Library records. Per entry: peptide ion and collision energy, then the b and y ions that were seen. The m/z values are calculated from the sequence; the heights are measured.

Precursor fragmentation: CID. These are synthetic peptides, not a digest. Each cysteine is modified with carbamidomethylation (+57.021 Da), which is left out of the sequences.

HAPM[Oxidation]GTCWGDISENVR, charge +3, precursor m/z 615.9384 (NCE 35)
(604.305,100) y5+ | (565.213,38) b10++ | (665.271,32) b12++ | (836.348,31) b15++ | (517.273,28) y4+
(889.437,26) y8+ | (771.291,21) b7+ | (479.189,16) b8++ | (717.389,16) y6+ | (832.416,16) y7+
(538.262,15) y9++ | (388.230,13) y3+ | (786.814,13) b14++ | (1129.419,12) b10+ | (507.700,11) b9++
(819.356,11) y14++ | (510.213,10) b5+ | (445.222,8) y8++ | (359.198,6) y6++ | (729.792,6) b13++
(957.371,6) b8+ | (621.755,5) b11++ | (1075.517,5) y9+ | (274.187,4) y2+ | (386.149,4) b7++
(416.712,4) y7++ | (453.191,4) b4+ | (697.312,4) y12++ | (770.830,4) y13++ | (668.801,3) y11++
(1014.392,3) b9+ | (175.119,2) y1+ | (209.103,2) b2+ | (227.099,2) b4++ | (306.134,2) b6++
(611.261,2) b6+ | (255.610,1) b5++ | (1235.547,1) y10+

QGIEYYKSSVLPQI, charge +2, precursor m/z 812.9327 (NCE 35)
(1268.652,100) b11+ | (357.213,65) y3+ | (1155.568,18) b10+ | (470.297,17) y4+ | (747.385,14) b13++
(1034.588,11) y9+ | (871.525,9) y8+ | (1197.651,7) y10+ | (1326.694,7) y11+ | (754.341,5) b6+
(569.366,3) y5+ | (591.277,3) b5+ | (683.356,3) b12++ | (743.430,3) y7+ | (748.903,3) y13++
(882.436,3) b7+ | (299.171,2) b3+ | (428.214,2) b4+ | (1056.500,2) b9+ | (720.393,1) y12++
(969.468,1) b8+ | (1365.705,1) b12+

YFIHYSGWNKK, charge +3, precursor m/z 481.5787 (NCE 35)
(566.799,100) y9++ | (640.333,41) y10++ | (510.257,17) y8++ | (311.139,10) b2+ | (441.727,5) y7++
(632.352,4) y5+ | (882.447,4) y7+ | (719.383,3) y6+ | (389.251,2) y3+ | (561.282,2) b4+

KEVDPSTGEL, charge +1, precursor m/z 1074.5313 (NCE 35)
(603.298,100) y6+ | (943.437,31) b9+ | (472.240,28) b4+ | (718.325,9) y7+ | (757.373,9) b7+
(814.394,5) b8+ | (656.325,4) b6+ | (946.436,4) y9+ | (419.214,3) y4+ | (357.213,2) b3+
(817.394,2) y8+

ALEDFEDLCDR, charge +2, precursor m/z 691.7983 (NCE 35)
(599.738,100) y9++ | (678.288,96) y5+ | (807.330,90) y6+ | (1069.426,67) y8+ | (450.177,65) y3+
(576.266,46) b5+ | (954.399,42) y7+ | (656.280,40) y10++ | (933.420,36) b8+ | (563.261,33) y4+
(820.336,30) b7+ | (1198.468,30) y9+ | (705.309,29) b6+ | (314.171,15) b3+ | (1093.451,13) b9+
(429.198,12) b4+ | (290.146,10) y2+ | (1208.478,9) b10+ | (477.703,6) y7++ | (535.216,6) y8++
(339.647,3) y5++ | (404.169,1) y6++